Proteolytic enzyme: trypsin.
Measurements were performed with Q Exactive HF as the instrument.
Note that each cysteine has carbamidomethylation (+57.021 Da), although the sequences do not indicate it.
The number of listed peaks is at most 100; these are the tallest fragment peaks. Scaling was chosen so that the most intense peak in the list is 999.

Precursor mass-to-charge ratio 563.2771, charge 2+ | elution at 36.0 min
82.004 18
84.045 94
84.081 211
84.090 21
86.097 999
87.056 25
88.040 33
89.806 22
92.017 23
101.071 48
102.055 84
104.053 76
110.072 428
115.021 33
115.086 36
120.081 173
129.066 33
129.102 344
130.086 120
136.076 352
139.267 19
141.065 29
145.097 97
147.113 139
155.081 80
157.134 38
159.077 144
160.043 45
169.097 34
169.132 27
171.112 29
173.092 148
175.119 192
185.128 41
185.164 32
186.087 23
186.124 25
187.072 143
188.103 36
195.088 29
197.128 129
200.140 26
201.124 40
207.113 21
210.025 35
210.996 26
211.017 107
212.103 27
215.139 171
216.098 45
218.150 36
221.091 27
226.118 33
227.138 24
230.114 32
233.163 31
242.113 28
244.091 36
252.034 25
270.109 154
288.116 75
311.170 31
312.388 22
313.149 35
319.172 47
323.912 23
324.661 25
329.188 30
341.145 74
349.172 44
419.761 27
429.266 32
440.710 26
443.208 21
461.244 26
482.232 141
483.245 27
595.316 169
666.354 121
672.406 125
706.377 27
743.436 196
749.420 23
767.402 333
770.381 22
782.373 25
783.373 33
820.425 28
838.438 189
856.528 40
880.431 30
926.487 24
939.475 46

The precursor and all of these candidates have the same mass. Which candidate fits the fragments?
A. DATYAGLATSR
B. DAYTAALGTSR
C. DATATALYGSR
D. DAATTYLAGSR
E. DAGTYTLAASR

DATATALYGSR, choice C.

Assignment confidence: strong, 90%
Fragment annotation: immonium L/I 86.097 | immonium Y 136.076 | y7 767.402 | y1 175.119 | y8 838.438 | y5 595.316 | b3-H2O 270.109 | internal AT 173.092 | a2 159.077 | b2 187.072 | y4 482.232 | y6 666.354 | internal AT-CO 145.097 | internal AT-H2O 155.081 | b3 288.116 | b4-H2O 341.145 | y3 319.172 | y9 939.475 | internal AL 185.128 | internal AL-CO 157.134 | a1 88.040 | y8-H2O 820.425 | internal YG 221.091 | y9-H2O²⁺ 461.244